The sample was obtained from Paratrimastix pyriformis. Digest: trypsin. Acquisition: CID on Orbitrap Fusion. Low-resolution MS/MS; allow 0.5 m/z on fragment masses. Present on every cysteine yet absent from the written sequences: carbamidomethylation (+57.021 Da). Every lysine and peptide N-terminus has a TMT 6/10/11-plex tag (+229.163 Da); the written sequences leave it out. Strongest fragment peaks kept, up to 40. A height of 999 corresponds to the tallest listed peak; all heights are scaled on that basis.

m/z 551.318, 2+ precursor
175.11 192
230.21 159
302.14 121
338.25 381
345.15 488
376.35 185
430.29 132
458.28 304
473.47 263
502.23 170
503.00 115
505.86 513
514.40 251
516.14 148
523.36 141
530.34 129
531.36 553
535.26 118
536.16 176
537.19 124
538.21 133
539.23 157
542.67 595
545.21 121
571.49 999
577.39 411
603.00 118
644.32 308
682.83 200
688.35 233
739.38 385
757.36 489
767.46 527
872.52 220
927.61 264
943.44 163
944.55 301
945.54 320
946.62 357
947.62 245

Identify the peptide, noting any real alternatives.
DILPVCR (secure, 98%)

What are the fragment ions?
b3 571.49 | precursor-H2O++ 542.67 | y4 531.36 | b5 767.46 | y6 757.36 | b1 345.15 | y5 644.32 | b2 458.28 | b6 927.61 | y1 175.11 | a2 430.29